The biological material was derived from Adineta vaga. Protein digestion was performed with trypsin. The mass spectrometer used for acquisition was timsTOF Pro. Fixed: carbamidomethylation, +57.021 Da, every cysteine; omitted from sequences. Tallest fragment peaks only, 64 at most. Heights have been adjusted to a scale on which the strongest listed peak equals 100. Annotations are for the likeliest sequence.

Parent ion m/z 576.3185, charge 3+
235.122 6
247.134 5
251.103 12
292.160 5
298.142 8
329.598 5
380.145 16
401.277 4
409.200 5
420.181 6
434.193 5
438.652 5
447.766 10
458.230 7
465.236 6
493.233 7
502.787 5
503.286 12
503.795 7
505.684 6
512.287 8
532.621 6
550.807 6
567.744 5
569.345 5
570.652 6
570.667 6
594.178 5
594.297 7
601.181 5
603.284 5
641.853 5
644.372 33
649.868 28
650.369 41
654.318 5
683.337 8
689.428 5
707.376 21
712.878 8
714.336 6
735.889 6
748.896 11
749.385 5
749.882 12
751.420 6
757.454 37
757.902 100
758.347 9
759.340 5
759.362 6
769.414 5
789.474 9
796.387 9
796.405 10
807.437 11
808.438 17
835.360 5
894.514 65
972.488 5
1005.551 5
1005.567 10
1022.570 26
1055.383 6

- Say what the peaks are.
  644.372 [y5], 757.454 [y6 +L], 894.514 [y7 +H], 447.766 [y7 2+], 1022.570 [y8 +Q], 649.868 [y10 2+ +YL], 707.376 [y11 2+ +D], 757.902 [y12 2+ +T], 807.437 [y13 2+ +V], 1005.551 [y8-NH3], 502.787 [y8-H2O 2+], 503.286 [y8-NH3 2+], 748.896 [y12-H2O 2+], 749.385 [y12-NH3 2+], 570.652 [p-NH3 3+], 380.145 [internal TDY], 493.233 [internal TDYL], 650.369 [y10 2+ isotope]

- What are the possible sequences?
  IVTDYLQHLNELIR (high, 99%)

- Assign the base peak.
  Identity of m/z 757.902: y12 2+ - the last 12 residues (TDYLQHLNELIR), charge 2+.